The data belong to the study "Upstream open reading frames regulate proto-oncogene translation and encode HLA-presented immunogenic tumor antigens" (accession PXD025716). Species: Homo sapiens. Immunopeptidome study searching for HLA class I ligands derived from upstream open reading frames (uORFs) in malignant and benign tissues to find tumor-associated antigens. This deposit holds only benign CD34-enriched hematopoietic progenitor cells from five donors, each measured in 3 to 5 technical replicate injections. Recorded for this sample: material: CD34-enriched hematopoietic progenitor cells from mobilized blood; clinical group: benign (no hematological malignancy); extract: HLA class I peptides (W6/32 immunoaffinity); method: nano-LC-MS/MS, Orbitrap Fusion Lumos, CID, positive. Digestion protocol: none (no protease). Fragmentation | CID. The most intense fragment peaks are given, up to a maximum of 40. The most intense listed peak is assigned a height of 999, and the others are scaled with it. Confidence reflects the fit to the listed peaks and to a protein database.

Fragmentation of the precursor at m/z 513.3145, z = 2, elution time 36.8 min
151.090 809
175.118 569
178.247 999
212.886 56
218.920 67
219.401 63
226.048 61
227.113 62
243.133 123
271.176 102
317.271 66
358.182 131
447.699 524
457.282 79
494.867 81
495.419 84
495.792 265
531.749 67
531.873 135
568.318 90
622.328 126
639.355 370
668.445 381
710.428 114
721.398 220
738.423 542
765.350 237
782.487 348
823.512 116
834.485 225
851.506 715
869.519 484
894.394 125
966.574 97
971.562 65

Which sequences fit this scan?
RSNPLAVLR
Estimated confidence: confident, 99%

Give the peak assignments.
175.12 -> y1; 227.11 -> b2-NH3; 271.18 -> y2-NH3; 358.18 -> b3; 568.32 -> b5; 622.33 -> b6-NH3; 639.36 -> b6; 668.45 -> y6; 710.43 -> a7; 721.40 -> b7-NH3; 738.42 -> b7; 782.49 -> y7; 823.51 -> a8; 834.49 -> b8-NH3; 851.51 -> b8; 869.52 -> y8

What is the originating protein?
(Lyso)-N-acylphosphatidylethanolamine lipase (ABHD4, Q8TB40), residues 200 to 208.

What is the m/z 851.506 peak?
Ion b8 is the peak at m/z 851.506: the first 8 residues (RSNPLAVL), charge 1+.